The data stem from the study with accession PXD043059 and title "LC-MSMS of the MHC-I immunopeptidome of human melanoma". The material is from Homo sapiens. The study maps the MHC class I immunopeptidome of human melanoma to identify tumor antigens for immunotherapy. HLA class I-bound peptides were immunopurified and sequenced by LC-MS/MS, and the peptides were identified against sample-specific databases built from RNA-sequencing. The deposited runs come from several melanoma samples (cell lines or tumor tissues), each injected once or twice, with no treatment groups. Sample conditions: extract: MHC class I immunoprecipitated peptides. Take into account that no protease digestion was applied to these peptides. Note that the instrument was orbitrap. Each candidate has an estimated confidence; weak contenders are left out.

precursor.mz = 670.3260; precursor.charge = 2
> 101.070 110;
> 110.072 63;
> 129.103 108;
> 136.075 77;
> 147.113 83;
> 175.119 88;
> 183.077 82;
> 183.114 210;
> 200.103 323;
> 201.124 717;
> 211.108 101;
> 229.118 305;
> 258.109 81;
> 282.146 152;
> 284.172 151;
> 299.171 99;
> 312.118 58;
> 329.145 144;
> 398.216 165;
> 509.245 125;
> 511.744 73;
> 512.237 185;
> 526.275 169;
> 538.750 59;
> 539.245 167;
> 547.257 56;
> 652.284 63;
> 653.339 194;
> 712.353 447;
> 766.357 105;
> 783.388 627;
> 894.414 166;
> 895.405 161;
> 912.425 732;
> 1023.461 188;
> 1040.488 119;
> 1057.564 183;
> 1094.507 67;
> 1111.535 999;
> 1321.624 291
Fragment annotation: 101.070 imm(Q), 110.072 imm(H), 129.103 y1-H2O, 147.113 y1, 200.103 int. AQ, 201.124 a2, 211.108 b2-H2O, 229.118 b2, 258.109 int. QE, 282.146 b3-H2O, 284.172 y2, 299.171 int. VAQ, 329.145 int. AQE, 398.216 y3, 509.245 y4-NH3, 511.744 y8-H2O^2, 512.237 y8-NH3^2, 526.275 y4, 539.245 b5-H2O, 547.257 y9-H2O^2, 712.353 y5, 766.357 y6-NH3, 783.388 y6, 894.414 y7-H2O, 895.405 y7-NH3, 912.425 y7, 1023.461 y8-NH3, 1040.488 y8, 1094.507 y9-NH3, 1111.535 y9
Possible identities:
1) EVAQEAWQNHK: 99%
Matched intensity: 84%; Bonds covered: 9 of 10; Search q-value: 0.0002; Protein: Ubiquitin carboxyl-terminal hydrolase 11 (USP11, P51784); Neutral mass: 1338.637 Da; Order not shown by the fragments: E1-V2